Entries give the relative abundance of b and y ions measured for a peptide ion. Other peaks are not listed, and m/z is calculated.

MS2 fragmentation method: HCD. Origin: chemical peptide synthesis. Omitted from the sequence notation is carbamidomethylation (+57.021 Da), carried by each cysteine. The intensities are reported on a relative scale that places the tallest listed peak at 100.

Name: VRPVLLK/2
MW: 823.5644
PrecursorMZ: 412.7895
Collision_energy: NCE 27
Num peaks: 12
147.1128 88 y1+
226.6526 2 b4++
256.1768 14 b2+
260.1969 31 y2+
283.1947 7 b5++
339.7367 3 b6++
363.2552 2 y6++
373.2809 5 y3+
452.2980 27 b4+
565.3820 100 b5+
569.4021 13 y5+
678.4661 77 b6+

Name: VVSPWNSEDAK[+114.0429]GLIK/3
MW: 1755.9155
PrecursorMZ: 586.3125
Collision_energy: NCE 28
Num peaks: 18
147.1128 6 y1+
199.1441 25 b2+
260.1969 5 y2+
286.1761 7 b3+
373.2809 1 y3+
430.3024 7 y4+
537.7931 2 y9++
672.4403 3 y5+
687.8542 12 y11++
736.3806 47 y12++
743.4774 4 y6+
779.8966 100 y13++
829.4308 6 y14++
858.5043 8 y7+
987.5469 6 y8+
1074.5790 7 y9+
1188.6219 10 y10+
1374.7012 3 y11+

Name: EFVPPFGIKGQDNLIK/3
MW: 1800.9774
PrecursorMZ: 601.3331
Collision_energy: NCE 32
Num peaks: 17
147.1128 11 y1+
244.1656 2 y4++
260.1969 6 y2+
277.1183 23 b2+
458.2665 2 y8++
487.3239 5 y4+
543.3193 4 y10++
602.3508 2 y5+
616.8535 7 y11++
665.3799 35 y12++
713.9062 100 y13++
763.4405 9 y14++
787.4308 7 y7+
915.5258 4 y8+
1085.6313 3 y10+
1232.6997 1 y11+
1329.7526 3 y12+

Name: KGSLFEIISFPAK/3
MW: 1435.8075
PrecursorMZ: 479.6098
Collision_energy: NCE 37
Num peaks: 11
147.1128 18 y1+
186.1237 3 b2+
218.1499 15 y2+
273.1557 3 b3+
315.2027 100 y3+
386.2398 16 b4+
462.2711 16 y4+
533.3082 14 b5+
549.3031 33 y5+
662.3508 38 b6+
775.4349 16 b7+

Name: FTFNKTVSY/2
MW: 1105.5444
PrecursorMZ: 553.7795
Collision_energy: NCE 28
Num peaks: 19
182.0812 69 y1+
249.1234 60 b2+
269.1132 100 y2+
368.1816 3 y3+
370.1923 2 b6++
396.1918 1 b3+
429.7214 9 y7++
463.2425 4 b8++
469.2293 2 y4+
480.2453 5 y8++
510.2347 4 b4+
597.3243 15 y5+
638.3297 9 b5+
711.3672 32 y6+
739.3774 15 b6+
838.4457 30 b7+
858.4356 94 y7+
925.4778 22 b8+
959.4833 24 y8+